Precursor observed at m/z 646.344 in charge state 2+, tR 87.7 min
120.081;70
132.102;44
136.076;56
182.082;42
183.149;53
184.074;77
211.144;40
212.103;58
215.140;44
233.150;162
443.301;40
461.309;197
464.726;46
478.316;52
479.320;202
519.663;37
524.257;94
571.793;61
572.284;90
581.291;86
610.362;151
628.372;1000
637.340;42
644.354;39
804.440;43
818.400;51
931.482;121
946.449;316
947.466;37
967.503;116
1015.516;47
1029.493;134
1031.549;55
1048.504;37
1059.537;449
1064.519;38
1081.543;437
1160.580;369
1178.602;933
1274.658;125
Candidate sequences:
1. LPNYRWTQTL | confident, 99%
Mods: none
Chemical formula: C60H90N16O16
Share of listed intensity explained: 56%
Bonds covered: 8 of 9
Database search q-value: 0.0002
Source protein: Nuclear migration protein nudC (NUDC, Q9Y266)
Labelled peaks: {"132.102": "y1", "136.076": "Y immonium", "183.149": "a2", "211.144": "b2", "212.103": "int. PN", "215.140": "y2-H2O", "233.150": "y2", "571.793": "b9-H2O(2+)", "572.284": "b9-NH3(2+)", "581.291": "y9-NH3(2+)", "637.340": "p-H2O(2+)", "644.354": "b5", "804.440": "y6", "818.400": "int. PNYRWT", "931.482": "b7", "967.503": "y7", "1031.549": "a8", "1059.537": "b8", "1064.519": "y8-NH3", "1081.543": "y8", "1160.580": "b9", "1178.602": "y9"}

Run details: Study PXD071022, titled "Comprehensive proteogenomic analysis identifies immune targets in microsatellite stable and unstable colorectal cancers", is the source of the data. The analysed material came from Homo sapiens. Sample conditions: material: primary tumor tissue (colon); clinical group: gastrointestinal stromal tumor; extract: HLA class I peptides (W6/32 immunoprecipitation). Protease treatment was omitted before the peptides were measured. Instrument | Orbitrap Ascend.